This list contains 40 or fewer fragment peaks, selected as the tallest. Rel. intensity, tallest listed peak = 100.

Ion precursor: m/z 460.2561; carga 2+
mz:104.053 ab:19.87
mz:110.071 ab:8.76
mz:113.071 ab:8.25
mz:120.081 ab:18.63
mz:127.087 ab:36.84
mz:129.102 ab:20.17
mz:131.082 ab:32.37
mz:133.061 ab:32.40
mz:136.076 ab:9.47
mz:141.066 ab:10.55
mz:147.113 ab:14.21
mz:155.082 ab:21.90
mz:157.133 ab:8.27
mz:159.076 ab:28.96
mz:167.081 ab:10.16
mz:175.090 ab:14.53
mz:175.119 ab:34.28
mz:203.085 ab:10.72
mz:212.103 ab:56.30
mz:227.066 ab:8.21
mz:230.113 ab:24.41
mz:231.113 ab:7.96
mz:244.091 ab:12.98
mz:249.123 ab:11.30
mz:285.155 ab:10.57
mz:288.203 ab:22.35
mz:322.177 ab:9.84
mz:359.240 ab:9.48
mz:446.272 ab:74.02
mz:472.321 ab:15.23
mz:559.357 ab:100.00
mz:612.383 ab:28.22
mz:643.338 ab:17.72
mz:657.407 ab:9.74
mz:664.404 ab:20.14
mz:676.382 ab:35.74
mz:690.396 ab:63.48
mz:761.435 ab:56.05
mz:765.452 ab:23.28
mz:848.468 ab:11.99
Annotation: {"y1 +R": 175.119, "y2 +I": 288.203, "y3 +A": 359.240, "y4 +S": 446.272, "y5 +L": 559.357, "y6 +M": 690.396, "y7 +A": 761.435, "y8 +S": 848.468, "b2 +AS": 159.076, "b3 +A": 230.113, "b2-H2O": 141.066, "b3-H2O": 212.103, "a2": 131.082, "int. AM-CO": 175.090, "int. AM": 203.085, "immonium M": 104.053}
Interpretation: ASAMLSAIR (firm)
Modified residues: none | Elemental formula: C38H70N12O12S | Error: +2.1 ppm | Explained intensity: 59% | Backbone bonds with an ion: 8 of 8 | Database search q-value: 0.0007 | Observed mass: 918.498 Da

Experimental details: A ground-truth metaproteomics dataset built to benchmark statistical methods for differential protein abundance. Six microbes were grown in biological quadruplicate under one or two conditions (temperature, light, medium, or closely related strains) and their peptides were mixed at defined ratios into three background matrices (mouse feces, sterile corn root, gnotobiotic mouse feces), giving 13 mixes of different complexity in quadruplicate; pure cultures were also measured. Digestion of the proteins employed trypsin. The measurements used Orbitrap Exploris 480 as the mass spectrometer and HCD for fragmentation.